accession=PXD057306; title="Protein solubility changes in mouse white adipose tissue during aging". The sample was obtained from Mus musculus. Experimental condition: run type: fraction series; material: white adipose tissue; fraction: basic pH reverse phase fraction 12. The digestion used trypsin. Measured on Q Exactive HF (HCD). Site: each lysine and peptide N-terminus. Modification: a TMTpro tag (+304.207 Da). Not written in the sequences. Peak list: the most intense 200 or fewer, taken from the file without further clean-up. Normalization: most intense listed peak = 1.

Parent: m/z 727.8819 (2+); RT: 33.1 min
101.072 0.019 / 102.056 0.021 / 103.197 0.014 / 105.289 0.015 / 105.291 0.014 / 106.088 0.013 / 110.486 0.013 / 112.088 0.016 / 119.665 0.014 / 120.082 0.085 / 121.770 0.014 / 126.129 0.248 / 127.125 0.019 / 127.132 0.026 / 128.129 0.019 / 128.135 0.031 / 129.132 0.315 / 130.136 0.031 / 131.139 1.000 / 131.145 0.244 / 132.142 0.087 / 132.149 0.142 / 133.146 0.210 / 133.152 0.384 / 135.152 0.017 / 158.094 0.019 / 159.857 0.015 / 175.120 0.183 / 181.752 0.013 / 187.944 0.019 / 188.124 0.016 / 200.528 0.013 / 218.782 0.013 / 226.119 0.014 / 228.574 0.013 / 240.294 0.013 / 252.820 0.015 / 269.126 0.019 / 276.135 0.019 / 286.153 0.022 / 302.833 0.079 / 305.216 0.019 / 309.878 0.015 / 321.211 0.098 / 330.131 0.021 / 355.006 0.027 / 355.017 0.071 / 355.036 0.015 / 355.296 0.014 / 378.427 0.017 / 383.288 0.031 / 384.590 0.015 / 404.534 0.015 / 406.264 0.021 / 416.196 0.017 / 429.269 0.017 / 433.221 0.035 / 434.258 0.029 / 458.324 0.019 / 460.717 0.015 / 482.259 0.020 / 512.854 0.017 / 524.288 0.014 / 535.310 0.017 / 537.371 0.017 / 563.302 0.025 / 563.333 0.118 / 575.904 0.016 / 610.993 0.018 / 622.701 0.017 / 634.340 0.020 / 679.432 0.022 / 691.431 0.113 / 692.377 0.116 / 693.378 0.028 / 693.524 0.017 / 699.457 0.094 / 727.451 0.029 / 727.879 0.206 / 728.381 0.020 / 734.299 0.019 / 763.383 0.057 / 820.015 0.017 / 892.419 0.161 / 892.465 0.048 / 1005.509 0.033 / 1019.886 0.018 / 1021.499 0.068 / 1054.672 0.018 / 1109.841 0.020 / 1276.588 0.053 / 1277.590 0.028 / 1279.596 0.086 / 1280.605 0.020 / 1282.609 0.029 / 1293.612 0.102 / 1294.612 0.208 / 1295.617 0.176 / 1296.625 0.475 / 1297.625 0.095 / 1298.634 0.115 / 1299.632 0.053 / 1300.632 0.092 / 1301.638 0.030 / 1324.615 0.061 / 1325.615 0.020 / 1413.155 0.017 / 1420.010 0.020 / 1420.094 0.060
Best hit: EEAEELFQR
Confidence: 99%
Modifications: only the fixed ones
Chemical formula: C57[13C]7H100N14[15N]2O22
Error: +8.2 ppm
Matched intensity: 58%
Taxon: Mus musculus
Explained peaks:
tag reporter 131.139
tag reporter 133.152
tag reporter 129.132
tag reporter 126.129
tag reporter 131.145
tag reporter 133.146
p^2+ 727.879
y1 175.120
b5 892.419
tag reporter 132.149
y4 563.333
y5 692.377
tag reporter 132.142
F immonium 120.082
y8 1021.499
b4 763.383
y7 892.465
y3-NH3 433.221
b6 1005.509
tag reporter 130.136
tag reporter 128.135
b1 434.258
y5 M+1 693.378
tag reporter 127.132
b2 563.302
y2-NH3 286.153
EAE internal 330.131
E immonium 102.056
a1 406.264
p^2+ M+1 728.381
b3 634.340
tag ion 305.216
tag reporter 128.129
Q immonium 101.072
tag reporter 127.125
y1-NH3 158.094
tag reporter 135.152
a2 535.310
R-NH3 immonium 112.088